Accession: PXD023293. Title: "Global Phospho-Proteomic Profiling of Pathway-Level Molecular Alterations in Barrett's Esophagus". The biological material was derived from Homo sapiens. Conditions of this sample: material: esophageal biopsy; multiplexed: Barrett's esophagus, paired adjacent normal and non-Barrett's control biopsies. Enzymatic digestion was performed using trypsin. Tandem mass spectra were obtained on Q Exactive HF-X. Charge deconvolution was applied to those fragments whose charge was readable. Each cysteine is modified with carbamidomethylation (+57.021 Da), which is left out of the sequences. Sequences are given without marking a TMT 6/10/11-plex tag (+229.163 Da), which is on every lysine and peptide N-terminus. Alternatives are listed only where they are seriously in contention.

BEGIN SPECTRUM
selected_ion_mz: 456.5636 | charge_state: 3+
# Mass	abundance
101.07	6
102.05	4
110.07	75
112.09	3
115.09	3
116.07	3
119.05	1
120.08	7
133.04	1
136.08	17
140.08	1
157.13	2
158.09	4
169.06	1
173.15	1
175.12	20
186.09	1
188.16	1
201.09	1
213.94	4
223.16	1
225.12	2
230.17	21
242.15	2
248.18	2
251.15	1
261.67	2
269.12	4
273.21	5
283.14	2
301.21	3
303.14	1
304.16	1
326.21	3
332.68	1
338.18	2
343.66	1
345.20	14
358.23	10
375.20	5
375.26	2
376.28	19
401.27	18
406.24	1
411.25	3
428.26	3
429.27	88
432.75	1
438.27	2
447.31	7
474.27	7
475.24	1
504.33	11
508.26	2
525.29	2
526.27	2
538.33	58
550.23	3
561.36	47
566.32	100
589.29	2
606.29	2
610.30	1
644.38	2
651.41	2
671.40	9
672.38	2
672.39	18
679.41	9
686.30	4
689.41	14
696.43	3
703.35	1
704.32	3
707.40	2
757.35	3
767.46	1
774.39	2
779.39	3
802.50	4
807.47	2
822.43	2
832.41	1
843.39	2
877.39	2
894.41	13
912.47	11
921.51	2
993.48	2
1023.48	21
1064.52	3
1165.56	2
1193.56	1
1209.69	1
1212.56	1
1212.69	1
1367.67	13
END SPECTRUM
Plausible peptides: {"DYRDDVAER": 0.99}
Mods: only the fixed ones
Chemical formula: C54[13C]4H91N16[15N]O21
Calculated monoisotopic mass: 1366.6680 Da
Backbone bonds with an ion: 8 of 8
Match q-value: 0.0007
Observed mass: 1366.669 Da
Peak labels: {"102.05": "immonium E", "112.09": "immonium R-NH3", "136.08": "immonium Y", "158.09": "y1-NH3+", "175.12": "y1+", "230.17": "whole tag", "304.16": "y2+", "332.68": "b3++", "343.66": "y6-H2O++", "345.20": "b1+", "375.20": "y3+", "474.27": "y4+", "508.26": "b2+", "589.29": "y5+", "686.30": "y6-H2O+", "704.32": "y6+", "779.39": "b4+", "843.39": "y7-NH3+", "877.39": "b5-NH3+", "894.41": "b5+", "993.48": "b6+", "1023.48": "y8+", "1064.52": "b7+", "1165.56": "a8+", "1193.56": "b8+", "1367.67": "precursor+"}